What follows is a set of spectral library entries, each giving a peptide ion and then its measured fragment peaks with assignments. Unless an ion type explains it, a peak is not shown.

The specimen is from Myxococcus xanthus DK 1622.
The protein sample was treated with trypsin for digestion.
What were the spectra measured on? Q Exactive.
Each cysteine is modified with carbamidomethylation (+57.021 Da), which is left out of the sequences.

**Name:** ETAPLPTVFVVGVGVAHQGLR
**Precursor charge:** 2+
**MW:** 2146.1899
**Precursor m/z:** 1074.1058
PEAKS
169.097 <72> [int. AP]
171.114 <51> [int. VA]
175.119 <151> [y(1)]
181.097 <101> [int. PT-H2O]
183.149 <255> [int. PL-CO]
199.108 <94> [int. PT]
211.144 <134> [int. PL]
213.087 <104> [b(2)-H2O]
280.166 <128> [int. PTV-H2O]
282.181 <62> [int. APL]
284.124 <122> [b(3)-H2O]
298.175 <121> [int. PTV]
302.135 <91> [b(3)]
345.224 <78> [y(3)]
381.176 <140> [b(4)-H2O]
399.187 <79> [b(4)]
409.244 <68> [int. PLPT]
445.243 <123> [int. PTVF]
473.283 <93> [y(4)]
484.277 <99> [a(5)]
494.260 <116> [b(5)-H2O]
508.311 <56> [int. PLPTV]
512.275 <67> [b(5)]
544.313 <137> [int. PTVFV]
610.343 <102> [y(5)]
643.378 <86> [int. PTVFVV]
655.381 <83> [int. PLPTVF]
681.378 <181> [y(6)]
780.454 <33> [y(7)]
791.429 <77> [b(8)-H2O]
809.447 <82> [b(8)]
818.470 <408> [y(16) 2+]
837.469 <443> [y(8)]
923.533 <142> [y(18) 2+]
924.041 <194> [y(18) 2+ M+1]
936.538 <170> [y(9)]
993.557 <763> [y(10)]
1065.593 <57> [p-NH3 2+]
1092.626 <569> [y(11)]
1191.696 <362> [y(12)]
1338.766 <729> [y(13)]
1437.829 <192> [y(14)]
1538.895 <116> [y(15)]
1635.938 <999> [y(16)]
1846.077 <76> [y(18)]
//
P(correct): 0.99

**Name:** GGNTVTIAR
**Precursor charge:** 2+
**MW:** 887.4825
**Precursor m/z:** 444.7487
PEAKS
72.082 <148> [V immonium]
74.061 <41> [T immonium]
86.097 <999> [L/I immonium]
87.056 <409> [a(2)]
115.051 <197> [b(2)]
172.072 <33> [int. GN]
173.129 <65> [int. TV-CO]
175.119 <211> [y(1)]
183.113 <52> [int. TV-H2O]
187.144 <33> [int. TI-CO]
188.103 <51> [int. NT-CO]
198.087 <36> [int. NT-H2O]
201.124 <73> [int. TV]
215.139 <353> [int. TI]
216.098 <54> [int. NT]
229.093 <89> [b(3)]
229.129 <75> [y(2)-NH3]
246.156 <126> [y(2)]
312.130 <145> [b(4)-H2O]
321.701 <61> [y(6)-H2O 2+]
330.141 <79> [b(4)]
378.721 <56> [y(7)-H2O 2+]
379.217 <44> [y(7)-NH3 2+]
411.199 <43> [b(5)-H2O]
460.288 <808> [y(4)]
559.357 <363> [y(5)]
660.405 <149> [y(6)]
//
P(correct): 0.99

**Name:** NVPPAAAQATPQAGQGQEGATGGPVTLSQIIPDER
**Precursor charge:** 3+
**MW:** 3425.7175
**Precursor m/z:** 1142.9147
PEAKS
266.149 <60> [int. PPA]
304.162 <449> [y(2)]
311.171 <26> [b(3)]
329.182 <25> [int. LSQ]
337.187 <59> [int. PPAA]
408.225 <55> [b(4)]
419.189 <27> [y(3)]
499.214 <28> [y(4)-NH3]
516.241 <999> [y(4)]
536.281 <49> [int. PPAAAQ]
550.299 <46> [b(6)]
621.334 <37> [b(7)]
629.326 <264> [y(5)]
742.408 <63> [y(6)]
749.391 <44> [b(8)]
820.431 <81> [b(9)]
870.472 <56> [y(7)]
903.467 <24> [b(10)-H2O]
904.458 <48> [b(10)-NH3]
921.480 <228> [b(10)]
957.499 <159> [y(8)]
1004.512 <31> [y(20)-NH3 2+]
1070.586 <72> [y(9)]
1146.585 <28> [b(12)]
1171.630 <115> [y(10)]
1217.622 <40> [b(13)]
1253.644 <37> [y(25) 2+]
1367.751 <81> [y(12)]
1402.710 <36> [b(15)]
1403.692 <27> [y(28) 2+]
1424.772 <63> [y(13)]
1481.799 <112> [y(14)]
1582.843 <82> [y(15)]
1710.901 <54> [y(17)]
1844.872 <24> [b(20)]
//
P(correct): 0.99